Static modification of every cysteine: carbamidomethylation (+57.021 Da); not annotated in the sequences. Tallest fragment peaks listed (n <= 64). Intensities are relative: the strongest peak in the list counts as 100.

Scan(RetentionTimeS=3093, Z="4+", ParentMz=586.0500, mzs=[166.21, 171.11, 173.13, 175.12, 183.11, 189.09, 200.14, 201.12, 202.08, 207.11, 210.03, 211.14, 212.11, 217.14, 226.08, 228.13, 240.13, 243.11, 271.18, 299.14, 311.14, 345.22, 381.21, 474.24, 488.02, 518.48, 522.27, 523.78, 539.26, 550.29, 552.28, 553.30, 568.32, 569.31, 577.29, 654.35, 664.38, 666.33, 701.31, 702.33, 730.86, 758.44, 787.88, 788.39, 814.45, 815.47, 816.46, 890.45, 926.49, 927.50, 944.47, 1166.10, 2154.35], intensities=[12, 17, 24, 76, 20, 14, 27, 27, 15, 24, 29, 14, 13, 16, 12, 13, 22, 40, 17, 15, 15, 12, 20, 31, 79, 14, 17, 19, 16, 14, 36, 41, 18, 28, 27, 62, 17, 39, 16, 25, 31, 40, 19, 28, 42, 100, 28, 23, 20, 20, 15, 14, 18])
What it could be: {"VN(+0.98)GERPVHGVGIDENITTASFK": 0.85}
PTMs: deamidation on N2
Formula: C101H161N29O35
Monoisotopic mass: 2340.1710 Da
Mass error: -0.0 ppm
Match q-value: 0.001
Observed mass: 2340.171 Da
Order not fixed by the main ion series: V1-H8, I12-D13, T18-A19, S20-K22
Identified fragments:
- y3, 381.21
- b9^2, 474.24
- b10^2, 523.78
- b5-H2O, 539.26
- b11^2, 552.28
- y5, 553.30
- y6, 654.35
- b13^2, 666.33
- b14^2, 730.86
- b15^2, 787.88
- b15^2+i, 788.39
- b8, 890.45

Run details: Digest: trypsin. Peptides were fragmented with HCD and the spectra were recorded on Q Exactive.